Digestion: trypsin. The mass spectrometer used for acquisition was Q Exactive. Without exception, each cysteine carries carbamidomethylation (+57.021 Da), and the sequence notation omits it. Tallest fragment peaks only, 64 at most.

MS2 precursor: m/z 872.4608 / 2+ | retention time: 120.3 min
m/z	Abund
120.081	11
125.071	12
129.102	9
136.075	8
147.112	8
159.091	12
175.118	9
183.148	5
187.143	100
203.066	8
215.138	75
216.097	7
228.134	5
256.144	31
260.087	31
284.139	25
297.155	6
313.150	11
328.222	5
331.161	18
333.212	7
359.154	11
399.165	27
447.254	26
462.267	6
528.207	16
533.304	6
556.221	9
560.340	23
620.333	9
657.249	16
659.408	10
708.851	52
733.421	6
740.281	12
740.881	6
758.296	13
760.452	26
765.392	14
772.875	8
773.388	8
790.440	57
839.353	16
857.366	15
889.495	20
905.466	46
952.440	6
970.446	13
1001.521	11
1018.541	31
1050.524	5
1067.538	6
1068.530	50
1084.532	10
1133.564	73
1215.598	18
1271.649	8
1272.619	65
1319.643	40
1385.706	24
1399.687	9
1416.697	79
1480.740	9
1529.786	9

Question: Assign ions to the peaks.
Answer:
147.112 y1 +K
333.212 y3 +SV
447.254 y4 +N
560.340 y5 +I
659.408 y6 +V
760.452 y7 +T
889.495 y8 +E
1018.541 y9 +E
1133.564 y10 +D
1319.643 y11 +W
1416.697 y12 +P
708.851 y12²⁺
1529.786 y13 +L
765.392 y13²⁺
215.138 b2 +TI
328.222 b3 +L
129.102 y1-H2O
1480.740 b13-H2O
187.143 a2
228.134 internal-IN
256.144 internal-PW-CO
284.139 internal-PW
399.165 internal-PWD
528.207 internal-PWDE
657.249 internal-PWDEE
758.296 internal-PWDEET
159.091 immonium W

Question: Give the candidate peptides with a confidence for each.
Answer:
- TILPWDEETVINSVK: near certain, 99%

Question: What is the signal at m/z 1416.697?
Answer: You are looking at y12 at m/z 1416.697, which corresponds to the last 12 residues (PWDEETVINSVK), charge 1+.

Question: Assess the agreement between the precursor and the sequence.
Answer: Calculated m/z: 872.4618; error: -1.2 ppm.

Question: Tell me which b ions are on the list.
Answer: b2 and b3.